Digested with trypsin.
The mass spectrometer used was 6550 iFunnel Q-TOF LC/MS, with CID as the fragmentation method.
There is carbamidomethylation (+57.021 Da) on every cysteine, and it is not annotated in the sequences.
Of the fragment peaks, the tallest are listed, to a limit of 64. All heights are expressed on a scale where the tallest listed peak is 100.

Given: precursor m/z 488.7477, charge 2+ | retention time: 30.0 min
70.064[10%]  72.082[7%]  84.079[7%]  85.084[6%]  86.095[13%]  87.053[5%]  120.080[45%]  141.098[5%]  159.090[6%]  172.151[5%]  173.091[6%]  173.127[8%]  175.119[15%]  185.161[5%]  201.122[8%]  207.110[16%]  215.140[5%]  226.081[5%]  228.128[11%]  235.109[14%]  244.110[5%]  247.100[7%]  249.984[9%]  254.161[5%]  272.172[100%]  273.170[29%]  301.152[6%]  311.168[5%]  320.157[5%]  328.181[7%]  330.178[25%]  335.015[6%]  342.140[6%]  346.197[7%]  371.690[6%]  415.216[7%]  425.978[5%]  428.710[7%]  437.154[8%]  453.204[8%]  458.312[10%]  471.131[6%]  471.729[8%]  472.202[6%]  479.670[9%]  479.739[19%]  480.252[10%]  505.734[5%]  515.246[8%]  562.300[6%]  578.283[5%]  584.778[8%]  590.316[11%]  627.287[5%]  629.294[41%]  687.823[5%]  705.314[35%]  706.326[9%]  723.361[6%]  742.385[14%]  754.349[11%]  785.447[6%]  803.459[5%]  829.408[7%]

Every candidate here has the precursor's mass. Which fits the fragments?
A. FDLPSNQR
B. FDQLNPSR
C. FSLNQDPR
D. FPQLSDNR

Selected: C, FSLNQDPR. Number of matched b and y ions: 4 for A, 3 for B, 9 for C and 3 for D.

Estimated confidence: 95%
Fragment matches: 70.06 immonium P, 86.10 immonium L/I, 120.08 immonium F, 173.13 internal-SL-CO, 175.12 y1, 201.12 internal-SL, 207.11 a2, 235.11 b2, 254.16 y2-H2O, 272.17 y2, 330.18 b3-H2O, 371.69 y6 2+, 415.22 y7 2+, 479.74 precursor-H2O 2+, 629.29 y5, 705.31 b6, 742.39 y6, 829.41 y7